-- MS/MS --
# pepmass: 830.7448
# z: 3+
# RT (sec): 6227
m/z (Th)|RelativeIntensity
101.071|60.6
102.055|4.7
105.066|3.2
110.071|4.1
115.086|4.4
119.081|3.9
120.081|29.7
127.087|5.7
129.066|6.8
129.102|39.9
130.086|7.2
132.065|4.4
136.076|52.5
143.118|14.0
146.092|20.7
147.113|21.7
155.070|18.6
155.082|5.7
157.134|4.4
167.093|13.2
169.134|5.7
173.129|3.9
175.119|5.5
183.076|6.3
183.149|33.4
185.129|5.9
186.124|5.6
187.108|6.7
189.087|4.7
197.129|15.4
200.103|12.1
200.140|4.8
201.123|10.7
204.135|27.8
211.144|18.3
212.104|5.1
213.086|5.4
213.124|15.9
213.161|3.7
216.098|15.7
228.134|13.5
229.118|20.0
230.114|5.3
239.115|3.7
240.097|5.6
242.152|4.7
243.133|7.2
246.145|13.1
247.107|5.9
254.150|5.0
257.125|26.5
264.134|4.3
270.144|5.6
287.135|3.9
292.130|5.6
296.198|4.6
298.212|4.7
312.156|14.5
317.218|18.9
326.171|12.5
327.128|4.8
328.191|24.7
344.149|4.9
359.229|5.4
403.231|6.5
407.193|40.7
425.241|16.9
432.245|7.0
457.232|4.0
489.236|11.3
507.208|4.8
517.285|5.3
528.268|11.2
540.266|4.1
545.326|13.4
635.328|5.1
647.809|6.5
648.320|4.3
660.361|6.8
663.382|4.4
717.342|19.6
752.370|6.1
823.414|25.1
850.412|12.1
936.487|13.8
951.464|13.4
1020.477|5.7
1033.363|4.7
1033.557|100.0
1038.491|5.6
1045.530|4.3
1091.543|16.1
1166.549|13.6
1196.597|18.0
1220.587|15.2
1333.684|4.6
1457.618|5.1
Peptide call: (cam)-AQQIHSQTSQQYPLYDLDLGK (moderate, 70%); or AQQIH(cam)SQTSQQYPLYDLDLGK (very weak, 10%)
Positional isomers that this scan does not fully resolve.
Measured neutral mass: 2489.213 Da
Interpreted peaks under the best match: 101.071 a1+, 110.071 imm(H), 129.066 b1+, 129.102 y1-H2O+, 130.086 y1-NH3+, 136.076 imm(Y), 147.113 y1+, 183.149 internal-PL-CO, 186.124 y2-H2O+, 187.108 y2-NH3+, 189.087 internal-TS, 201.123 internal-DL-CO, 204.135 y2+, 211.144 internal-PL, 212.104 internal-QT-H2O, 216.098 internal-SQ, 229.118 internal-DL, 230.114 internal-QT, 239.115 b2-H2O+, 240.097 b2-NH3+, 242.152 internal-QI, 257.125 b2+, 264.134 internal-QY-CO, 292.130 internal-QY, 317.218 y3+, 432.245 y4+, 457.232 internal-DLDL, 489.236 internal-PLYD, 507.208 internal-YDLD, 517.285 y9++, 545.326 y5+, 635.328 b5+, 647.809 b11++, 660.361 y6+, 717.342 internal-PLYDLD, 823.414 y7+, 850.412 b7+, 936.487 y8+, 951.464 b8+, 1020.477 b9-H2O+, 1033.557 y9+, 1038.491 b9+, 1166.549 b10+, 1196.597 y10+

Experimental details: The sample was taken from Homo sapiens. Conditions of this sample: material: skin stratum corneum (tape strip); clinical group: actinic keratosis lesion. Enzyme: trypsin. Instrument: Q Exactive, HCD.